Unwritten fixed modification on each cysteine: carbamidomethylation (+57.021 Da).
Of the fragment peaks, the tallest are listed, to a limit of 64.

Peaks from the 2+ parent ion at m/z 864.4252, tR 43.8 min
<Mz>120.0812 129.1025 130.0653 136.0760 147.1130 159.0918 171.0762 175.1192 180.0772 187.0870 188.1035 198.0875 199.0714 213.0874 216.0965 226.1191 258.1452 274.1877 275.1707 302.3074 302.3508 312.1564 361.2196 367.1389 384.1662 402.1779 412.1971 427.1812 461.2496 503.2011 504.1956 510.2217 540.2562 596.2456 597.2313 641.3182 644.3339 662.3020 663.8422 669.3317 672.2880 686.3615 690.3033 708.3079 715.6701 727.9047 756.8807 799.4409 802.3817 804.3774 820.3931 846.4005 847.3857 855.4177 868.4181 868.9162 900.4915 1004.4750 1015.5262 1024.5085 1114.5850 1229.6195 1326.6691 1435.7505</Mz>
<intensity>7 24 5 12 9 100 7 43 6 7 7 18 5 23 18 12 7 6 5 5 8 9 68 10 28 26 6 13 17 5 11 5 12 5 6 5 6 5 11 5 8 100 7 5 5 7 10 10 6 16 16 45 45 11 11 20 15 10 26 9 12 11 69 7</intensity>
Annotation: 147.1130: y1, 275.1707: y2, 461.2496: y3, 686.3615: y5, 799.4409: y6, 900.4915: y7, 1015.5262: y8, 1114.5850: y9, 1229.6195: y10, 1326.6691: y11, 663.8422: y11^2, 756.8807: y12^2, 216.0965: b2, 402.1779: b3, 129.1025: y1-H2O, 258.1452: y2-NH3, 669.3317: y5-NH3, 198.0875: b2-H2O, 199.0714: b2-NH3, 384.1662: b3-H2O, 596.2456: b5-H2O, 597.2313: b5-NH3, 188.1035: a2, 855.4177: precursor-H2O^2, 213.0874: internal PD, 226.1191: internal PQ, 312.1564: internal PDV, 412.1971: internal PQW, 427.1812: internal PDVD, 540.2562: internal PQWQ, 641.3182: internal PDVDTL, 159.0918: immonium W
Best candidate: QSWPDVDTLPQWQK
Match probability: 99%
Molecular formula: C79H114N20O24; Precursor mass error: +2.5 ppm; Intensity explained: 59%; Cleavages seen: 11 of 13; Protein match: cyclin-dependent kinase (QR46_1334, A0A132NX73); Location: 231-244; Measured neutral mass: 1726.836 Da; Order not fixed by the main ion series: Q1-S2, P10-Q11

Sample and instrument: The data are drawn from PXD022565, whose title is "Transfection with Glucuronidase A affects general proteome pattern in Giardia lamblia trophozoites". Biological source: Giardia duodenalis assemblage B. Digestion: trypsin. MS instrument: Q Exactive HF | fragmentation: HCD.